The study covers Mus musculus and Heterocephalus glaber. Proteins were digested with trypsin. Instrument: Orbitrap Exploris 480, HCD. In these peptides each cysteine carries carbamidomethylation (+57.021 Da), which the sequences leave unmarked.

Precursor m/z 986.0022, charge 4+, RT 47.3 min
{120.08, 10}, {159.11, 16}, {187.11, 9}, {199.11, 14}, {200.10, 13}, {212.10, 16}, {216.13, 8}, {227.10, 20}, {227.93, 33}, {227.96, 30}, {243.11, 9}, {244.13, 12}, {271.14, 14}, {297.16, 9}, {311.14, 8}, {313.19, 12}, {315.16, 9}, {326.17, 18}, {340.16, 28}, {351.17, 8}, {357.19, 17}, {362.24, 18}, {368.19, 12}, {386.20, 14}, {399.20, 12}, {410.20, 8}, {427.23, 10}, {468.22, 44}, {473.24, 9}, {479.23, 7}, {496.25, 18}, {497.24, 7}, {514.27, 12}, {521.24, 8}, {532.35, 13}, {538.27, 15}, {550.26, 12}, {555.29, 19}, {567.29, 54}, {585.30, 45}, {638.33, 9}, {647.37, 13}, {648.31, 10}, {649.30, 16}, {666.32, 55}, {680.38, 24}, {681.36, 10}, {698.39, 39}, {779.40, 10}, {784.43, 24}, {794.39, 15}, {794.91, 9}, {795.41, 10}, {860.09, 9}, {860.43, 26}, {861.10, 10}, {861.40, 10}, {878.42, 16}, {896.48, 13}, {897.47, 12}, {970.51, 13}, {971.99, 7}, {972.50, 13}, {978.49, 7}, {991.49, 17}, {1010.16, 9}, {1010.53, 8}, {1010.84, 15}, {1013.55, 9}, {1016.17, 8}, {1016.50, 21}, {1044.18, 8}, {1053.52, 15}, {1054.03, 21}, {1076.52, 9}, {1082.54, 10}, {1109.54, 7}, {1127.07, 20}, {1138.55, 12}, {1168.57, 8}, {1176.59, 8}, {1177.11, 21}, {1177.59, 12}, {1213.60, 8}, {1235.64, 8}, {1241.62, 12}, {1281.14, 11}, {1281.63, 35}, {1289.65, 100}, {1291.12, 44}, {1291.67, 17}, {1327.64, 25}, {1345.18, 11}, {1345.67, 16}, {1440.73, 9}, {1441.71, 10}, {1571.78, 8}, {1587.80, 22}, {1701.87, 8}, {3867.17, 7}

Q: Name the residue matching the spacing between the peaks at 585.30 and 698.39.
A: It works out to 113.09, which fits leucine or isoleucine (L/I) (residue mass 113.08).

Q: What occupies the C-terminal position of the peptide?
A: Lysine, K.

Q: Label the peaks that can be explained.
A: 120.08 imm. F, 159.11 a(2)+, 187.11 b(2)+, 199.11 PT internal, 200.10 AQ internal, 212.10 PN internal, 216.13 a(3)+, 227.10 PE internal, 243.11 NQ internal, 244.13 b(3)+, 271.14 AAQ internal, 297.16 b(4)-H2O+, 311.14 FY internal, 313.19 QAI internal, 315.16 b(4)+, 326.17 PEV internal, 340.16 PNQ internal, 362.24 y(3)+, 368.19 b(5)-H2O+, 386.20 b(5)+, 410.20 PTPN internal, 468.22 PNQQ internal, 473.24 PEVF internal, 496.25 b(6)-H2O+, 497.24 b(6)-NH3+, 514.27 b(6)+, 532.35 y(5)+, 538.27 PTPNQ internal, 567.29 b(7)-H2O+, 585.30 b(7)+, 647.37 y(6)+, 666.32 PTPNQQ internal, 680.38 b(8)-H2O+, 681.36 b(8)-NH3+, 698.39 b(8)+, 784.43 y(7)+, 794.39 y(13)++, 860.09 y(21)+++, 860.43 y(21)+++ M+1, 896.48 b(10)+, 970.51 y(8)+, 971.99 y(16)++, 972.50 y(16)++ M+1, 1053.52 y(17)++, 1054.03 y(17)++ M+1, 1082.54 y(9)-NH3+, 1127.07 y(18)++, 1176.59 y(19)++, 1213.60 y(10)+, 1235.64 b(13)+, 1281.14 y(21)-NH3++, 1289.65 y(21)++, 1327.64 y(11)+, 1440.73 y(12)+, 1571.78 b(16)-H2O+, 1587.80 y(13)+

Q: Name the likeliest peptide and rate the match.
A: SVGAAQAIPTPNQQPEVFYNQIFINNEWHDAVSKK (high, 99%)

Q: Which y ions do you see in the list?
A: y3, y5, y6, y7, y8, y10, y11, y12, y13, y16, y17, y18, y19 and y21.

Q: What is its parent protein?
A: aldehyde dehydrogenase (NAD(+)) (Aldh2, G5AKU7, Heterocephalus glaber), residues 22 to 56.